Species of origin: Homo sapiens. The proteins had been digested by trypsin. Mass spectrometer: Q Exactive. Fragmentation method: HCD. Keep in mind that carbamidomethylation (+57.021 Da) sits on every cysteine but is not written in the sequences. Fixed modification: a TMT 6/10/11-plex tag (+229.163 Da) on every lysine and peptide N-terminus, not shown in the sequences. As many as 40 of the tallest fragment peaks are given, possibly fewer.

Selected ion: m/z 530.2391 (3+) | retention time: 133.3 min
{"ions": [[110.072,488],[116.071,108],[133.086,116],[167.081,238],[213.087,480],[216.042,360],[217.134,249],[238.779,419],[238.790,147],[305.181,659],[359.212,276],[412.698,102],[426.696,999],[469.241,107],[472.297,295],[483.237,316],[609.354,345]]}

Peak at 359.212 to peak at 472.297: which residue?
Measured gap 113.085 versus residue mass 113.084: a match to leucine or isoleucine (L/I).

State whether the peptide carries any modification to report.
Affirmative: phosphorylation on Y4 and phosphorylation on S9.

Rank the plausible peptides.
ELHY(ph)LPFPS(ph)P, 99%

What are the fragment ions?
110.072 (immonium H), 116.071 (y1), 216.042 (immonium Y(ph)), 305.181 (b3^2+), 359.212 (b1), 426.696 (b4^2+), 472.297 (b2), 483.237 (b5^2+), 609.354 (b3)

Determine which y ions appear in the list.
y1.

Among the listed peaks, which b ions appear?
b1, b2, b3, b4 and b5.

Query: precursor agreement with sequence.
The calculated value is m/z 530.2399, and the resulting error is -1.5 ppm.

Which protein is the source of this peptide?
Melanoregulin (MREG, Q8N565), residues 205 to 214.